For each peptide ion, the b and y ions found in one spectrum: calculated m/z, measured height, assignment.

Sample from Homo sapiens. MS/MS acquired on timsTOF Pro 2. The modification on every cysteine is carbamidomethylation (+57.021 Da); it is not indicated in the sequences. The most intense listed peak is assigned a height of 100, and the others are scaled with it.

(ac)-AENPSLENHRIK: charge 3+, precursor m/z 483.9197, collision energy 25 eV
{416.298, 22} y3, {455.267, 26} y7(2+), {498.783, 37} y8(2+), {547.309, 100} y9(2+), {553.357, 21} y4, {604.331, 44} y10(2+), {667.400, 21} y5, {668.852, 85} y11(2+), {796.442, 18} y6, {909.526, 27} y7
{996.559, 14} y8, {1093.611, 19} y9

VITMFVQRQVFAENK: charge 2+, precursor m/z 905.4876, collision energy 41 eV
{261.156, 82} y2, {390.198, 29} y3, {445.248, 45} b4, {461.235, 100} y4, {592.316, 50} b5, {608.304, 78} y5, {975.544, 6} b8, {991.532, 54} y8, {1103.603, 42} b9, {1202.671, 33} b10
{1349.740, 72} b11, {1420.777, 40} b12, {1597.816, 43} y13, {1663.862, 37} b14

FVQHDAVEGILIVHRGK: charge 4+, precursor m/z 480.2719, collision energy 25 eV
{314.148, 100} b5(2+), {468.311, 98} y8(2+), {496.822, 53} y9(2+), {497.294, 82} y4, {561.343, 86} y10(2+), {596.363, 65} y5, {627.289, 98} b5, {646.396, 95} y12(2+), {698.326, 34} b6, {709.447, 94} y6
{772.439, 57} y14(2+), {926.437, 43} b8, {935.615, 45} y8, {983.458, 60} b9

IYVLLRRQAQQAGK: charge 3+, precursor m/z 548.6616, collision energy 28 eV
{204.134, 3} y2, {275.171, 6} y3, {277.155, 20} b2, {376.223, 6} b3, {379.750, 5} b6(2+), {403.230, 4} y4, {443.746, 6} y8(2+), {457.800, 10} b7(2+), {489.307, 1} b4, {521.797, 9} y9(2+)
{521.830, 8} b8(2+), {531.289, 4} y5, {557.348, 1} b9(2+), {578.339, 9} y10(2+), {602.326, 7} y6, {621.378, 11} b10(2+), {634.881, 18} y11(2+), {684.415, 94} y12(2+), {685.407, 51} b11(2+), {720.925, 46} b12(2+)
{730.384, 7} y7, {749.436, 77} b13(2+), {758.492, 4} b6, {765.947, 100} y13(2+), {886.485, 3} y8, {914.593, 4} b7, {1113.689, 2} b9, {1369.806, 3} b11

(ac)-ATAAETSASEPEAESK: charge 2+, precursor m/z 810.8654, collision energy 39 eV
{215.103, 81} b2, {286.140, 62} b3, {357.177, 28} b4, {363.187, 47} y3, {434.225, 50} y4, {486.219, 97} b5, {563.267, 25} y5, {587.267, 40} b6, {660.320, 73} y6, {674.299, 36} b7
{745.336, 37} b8, {789.362, 88} y7, {832.368, 21} b9, {876.395, 100} y8, {947.432, 28} y9, {1034.464, 94} y10, {1135.511, 53} y11, {1264.554, 52} y12, {1507.676, 9} y15

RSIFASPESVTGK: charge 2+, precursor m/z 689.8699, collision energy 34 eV
{404.250, 71} y4, {504.293, 93} b4, {662.362, 63} b6, {717.378, 75} y7, {804.410, 100} y8, {888.457, 66} b8, {975.489, 94} b9, {1074.558, 75} b10, {1175.605, 76} b11, {1232.627, 37} b12

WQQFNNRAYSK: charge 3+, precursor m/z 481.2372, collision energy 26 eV
{315.145, 36} b2, {426.720, 62} y7(2+), {443.204, 54} b3, {468.245, 46} y4, {500.254, 61} y8(2+), {564.283, 100} y9(2+), {624.346, 23} y5, {628.313, 59} y10(2+), {648.299, 58} b10(2+), {738.389, 29} y6
{852.432, 24} y7, {999.501, 40} y8

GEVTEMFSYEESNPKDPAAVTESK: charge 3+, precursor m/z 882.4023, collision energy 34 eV
{286.140, 26} b3, {387.187, 100} b4, {516.230, 91} b5, {647.271, 99} b6, {794.339, 32} b7, {882.918, 99} y16(2+), {926.434, 94} y17(2+), {999.968, 61} y18(2+), {1065.488, 85} y19(2+), {1180.534, 64} y21(2+)

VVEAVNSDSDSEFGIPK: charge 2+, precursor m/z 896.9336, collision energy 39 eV
{244.166, 60} y2, {328.187, 45} b3, {357.250, 41} y3, {399.224, 100} b4, {414.271, 74} y4, {498.292, 80} b5, {561.340, 51} y5, {612.335, 66} b6, {690.382, 32} y6, {699.367, 37} b7
{777.414, 30} y7, {814.394, 42} b8, {892.441, 27} y8, {901.426, 30} b9, {979.473, 40} y9, {1016.453, 33} b10, {1094.500, 40} y10, {1103.485, 42} b11, {1181.532, 49} y11, {1232.528, 15} b12
{1295.575, 35} y12, {1379.596, 10} b13, {1394.643, 30} y13, {1436.618, 33} b14, {1465.681, 11} y14, {1549.702, 28} b15, {1594.723, 31} y15

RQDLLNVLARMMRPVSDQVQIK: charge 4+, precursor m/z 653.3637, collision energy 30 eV
{244.166, 95} y4(2+), {400.194, 63} b3, {513.278, 34} b4, {615.382, 59} y5, {817.441, 54} y7, {839.473, 100} b7